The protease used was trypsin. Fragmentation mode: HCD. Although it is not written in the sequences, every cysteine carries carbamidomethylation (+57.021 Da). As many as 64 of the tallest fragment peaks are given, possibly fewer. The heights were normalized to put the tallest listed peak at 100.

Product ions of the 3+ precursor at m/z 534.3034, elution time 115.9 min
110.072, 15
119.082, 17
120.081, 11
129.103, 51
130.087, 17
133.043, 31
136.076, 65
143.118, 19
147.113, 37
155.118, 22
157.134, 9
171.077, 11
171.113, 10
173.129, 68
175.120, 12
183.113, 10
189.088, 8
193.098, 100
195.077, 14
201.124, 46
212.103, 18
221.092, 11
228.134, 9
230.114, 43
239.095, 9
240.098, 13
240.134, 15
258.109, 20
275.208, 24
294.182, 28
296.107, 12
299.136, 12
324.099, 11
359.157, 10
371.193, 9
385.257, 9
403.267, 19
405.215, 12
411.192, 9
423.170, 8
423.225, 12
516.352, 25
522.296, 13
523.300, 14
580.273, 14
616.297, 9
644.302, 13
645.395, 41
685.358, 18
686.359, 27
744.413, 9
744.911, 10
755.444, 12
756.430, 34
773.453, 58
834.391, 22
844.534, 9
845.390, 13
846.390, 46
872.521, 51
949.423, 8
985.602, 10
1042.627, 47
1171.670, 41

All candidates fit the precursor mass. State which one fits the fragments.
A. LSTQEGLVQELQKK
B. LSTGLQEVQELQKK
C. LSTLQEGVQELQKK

A, that is, LSTQEGLVQELQKK. Matched ions (b and y): 13 for A, 9 for B and 9 for C.

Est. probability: 99%
What each peak is:
y1-H2O: 129.103
y1-NH3: 130.087
y1: 147.113
a2: 173.129
b2-H2O: 183.113
b2: 201.124
y2: 275.208
internal-TQE: 359.157
internal-QEL: 371.193
y3-H2O: 385.257
y3: 403.267
y4: 516.352
b6: 616.297
y5: 645.395
y13^2: 744.413
y13^2 isotope: 744.911
y6-H2O: 755.444
y6-NH3: 756.430
y6: 773.453
y7: 872.521
y8: 985.602
y9: 1042.627
y10: 1171.670
Probable second peptide in the scan: GYCYVEFK [z=2] - b2 221.092, y2 294.182, y3 423.225, y4 522.296, y5 685.358, y6 845.390